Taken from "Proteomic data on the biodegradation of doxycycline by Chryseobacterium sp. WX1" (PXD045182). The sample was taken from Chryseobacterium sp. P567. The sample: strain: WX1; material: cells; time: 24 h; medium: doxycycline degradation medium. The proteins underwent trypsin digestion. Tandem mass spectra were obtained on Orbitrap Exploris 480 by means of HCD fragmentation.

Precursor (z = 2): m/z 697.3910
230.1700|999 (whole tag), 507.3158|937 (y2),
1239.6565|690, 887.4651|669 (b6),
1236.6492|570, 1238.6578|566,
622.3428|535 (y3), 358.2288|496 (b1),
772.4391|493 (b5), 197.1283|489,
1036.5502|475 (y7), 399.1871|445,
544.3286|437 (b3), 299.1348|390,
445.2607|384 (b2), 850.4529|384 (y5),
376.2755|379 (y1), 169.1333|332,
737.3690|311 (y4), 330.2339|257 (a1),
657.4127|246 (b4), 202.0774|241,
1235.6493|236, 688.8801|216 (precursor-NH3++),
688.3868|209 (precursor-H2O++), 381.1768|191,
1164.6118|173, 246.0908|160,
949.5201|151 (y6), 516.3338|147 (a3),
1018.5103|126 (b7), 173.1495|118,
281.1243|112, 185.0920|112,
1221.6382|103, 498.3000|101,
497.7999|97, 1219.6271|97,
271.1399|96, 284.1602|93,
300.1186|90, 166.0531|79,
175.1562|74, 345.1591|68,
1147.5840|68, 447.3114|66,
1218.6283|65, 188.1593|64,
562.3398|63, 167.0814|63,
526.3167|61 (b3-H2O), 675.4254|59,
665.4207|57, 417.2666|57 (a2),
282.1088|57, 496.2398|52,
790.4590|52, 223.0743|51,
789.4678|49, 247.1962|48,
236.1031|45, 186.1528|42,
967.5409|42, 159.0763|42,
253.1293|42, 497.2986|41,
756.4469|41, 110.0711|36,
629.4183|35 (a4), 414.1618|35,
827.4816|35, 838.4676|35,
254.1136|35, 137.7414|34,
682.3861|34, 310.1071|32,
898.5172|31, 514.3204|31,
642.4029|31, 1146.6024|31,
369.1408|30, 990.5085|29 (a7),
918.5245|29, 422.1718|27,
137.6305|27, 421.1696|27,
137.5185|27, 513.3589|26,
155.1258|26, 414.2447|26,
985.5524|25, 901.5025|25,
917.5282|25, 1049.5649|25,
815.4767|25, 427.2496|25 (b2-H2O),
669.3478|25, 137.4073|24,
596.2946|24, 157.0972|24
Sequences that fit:
1) [TMT6plex]-QSVIDDMK[TMT6plex]	very strong
Formula: C54[13C]8H106N12[15N]2O19S
Calculated monoisotopic mass: 1392.7688 Da
Precursor mass error: -1.0 ppm
Bonds covered: 7 of 7
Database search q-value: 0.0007
Order taken from the database: none